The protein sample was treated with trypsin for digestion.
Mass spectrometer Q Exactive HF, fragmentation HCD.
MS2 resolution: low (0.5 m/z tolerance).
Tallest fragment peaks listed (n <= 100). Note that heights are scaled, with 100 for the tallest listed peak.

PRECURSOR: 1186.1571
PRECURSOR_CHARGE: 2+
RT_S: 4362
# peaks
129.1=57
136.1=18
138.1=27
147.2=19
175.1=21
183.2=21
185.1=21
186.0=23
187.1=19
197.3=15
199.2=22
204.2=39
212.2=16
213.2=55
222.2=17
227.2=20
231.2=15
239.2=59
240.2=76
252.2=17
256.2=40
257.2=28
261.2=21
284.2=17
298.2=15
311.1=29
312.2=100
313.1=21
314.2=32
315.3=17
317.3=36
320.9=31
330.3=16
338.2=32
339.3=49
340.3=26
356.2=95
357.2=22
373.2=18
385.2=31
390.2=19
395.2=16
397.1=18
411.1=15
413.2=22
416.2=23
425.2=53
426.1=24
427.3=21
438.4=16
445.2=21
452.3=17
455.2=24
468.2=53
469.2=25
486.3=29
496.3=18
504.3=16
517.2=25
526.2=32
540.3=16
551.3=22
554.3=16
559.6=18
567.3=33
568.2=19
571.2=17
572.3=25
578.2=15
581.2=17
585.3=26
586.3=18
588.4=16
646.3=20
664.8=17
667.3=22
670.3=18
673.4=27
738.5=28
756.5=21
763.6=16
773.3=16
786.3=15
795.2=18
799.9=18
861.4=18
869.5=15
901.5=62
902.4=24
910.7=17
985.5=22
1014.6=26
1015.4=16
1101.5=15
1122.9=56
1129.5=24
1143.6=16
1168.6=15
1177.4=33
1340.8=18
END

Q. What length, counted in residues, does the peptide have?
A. It has 22 residues.

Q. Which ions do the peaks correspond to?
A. 147.2 (y1+ +K); 204.2 (y2+ +G); 317.3 (y3+ +I); 416.2 (y4+ +V); 517.2 (y5+ +T); 588.4 (y6+ +A); 901.5 (y9+ +PTD); 1014.6 (y10+ +L); 257.2 (b2+ +QK); 356.2 (b3+ +V); 667.3 (b6+ +PDV); 129.1 (y1-H2O+); 239.2 (b2-H2O+); 240.2 (b2-NH3+); 338.2 (b3-H2O+); 339.3 (b3-NH3+); 551.3 (b5-NH3+); 1340.8 (b12-NH3+); 540.3 (a5+); 1129.5 (y11+ or b10+); 1177.4 (precursor-H2O++); 357.2 (b3+ 13C); 902.4 (y9+ 13C); 1015.4 (y10+ 13C)

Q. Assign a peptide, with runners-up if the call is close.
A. QKVPDVLFTTIDLPTDATVIGK, 99%

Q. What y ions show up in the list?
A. y1, y2, y3, y4, y5, y6, y9 and y10.

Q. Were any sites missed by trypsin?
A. 1 missed: after K2.